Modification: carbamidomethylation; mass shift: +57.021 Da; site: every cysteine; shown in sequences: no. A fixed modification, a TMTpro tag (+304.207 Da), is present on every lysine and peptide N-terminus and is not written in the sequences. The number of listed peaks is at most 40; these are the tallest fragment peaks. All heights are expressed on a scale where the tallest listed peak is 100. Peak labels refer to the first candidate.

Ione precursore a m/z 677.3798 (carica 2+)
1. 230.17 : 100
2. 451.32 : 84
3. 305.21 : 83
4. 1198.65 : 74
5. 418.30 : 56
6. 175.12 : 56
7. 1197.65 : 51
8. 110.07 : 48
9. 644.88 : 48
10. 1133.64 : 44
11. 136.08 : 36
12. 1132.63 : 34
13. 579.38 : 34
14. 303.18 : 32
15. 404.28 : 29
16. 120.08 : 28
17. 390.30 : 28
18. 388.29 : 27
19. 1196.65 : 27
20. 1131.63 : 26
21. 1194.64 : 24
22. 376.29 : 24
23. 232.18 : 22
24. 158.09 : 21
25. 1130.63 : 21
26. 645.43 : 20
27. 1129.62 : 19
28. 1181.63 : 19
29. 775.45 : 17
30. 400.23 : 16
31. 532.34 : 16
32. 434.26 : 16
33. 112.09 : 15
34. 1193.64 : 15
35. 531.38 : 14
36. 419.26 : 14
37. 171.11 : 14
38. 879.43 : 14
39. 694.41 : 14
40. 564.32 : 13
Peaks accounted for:
175.12 → y1 +R
303.18 → y3 +AG
879.43 → y8
532.34 → b3 +GIG
645.43 → b4 +L
158.09 → y1-NH3
112.09 → Imm-R-NH3
136.08 → Imm-Y
305.21 → intact tag
Putative peptide: GIGLYNEAGR
Match confidence: near certain, 98%
PTMs: only the fixed ones | Monoisotopic mass: 1352.7373 Da | Matched intensity: 23% | Backbone bonds with an ion: 5 of 9 | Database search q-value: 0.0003 | Measured neutral mass: 1352.745 Da | Order not shown by the fragments: G1-I2, Y5-E7, A8-G9

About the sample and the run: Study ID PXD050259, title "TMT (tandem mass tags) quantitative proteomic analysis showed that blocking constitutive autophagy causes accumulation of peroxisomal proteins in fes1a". The origin of the sample is Arabidopsis thaliana. Sample details: material: seedlings; medium: MS solid medium. Protein cleavage by trypsin. Measured on Q Exactive HF (HCD).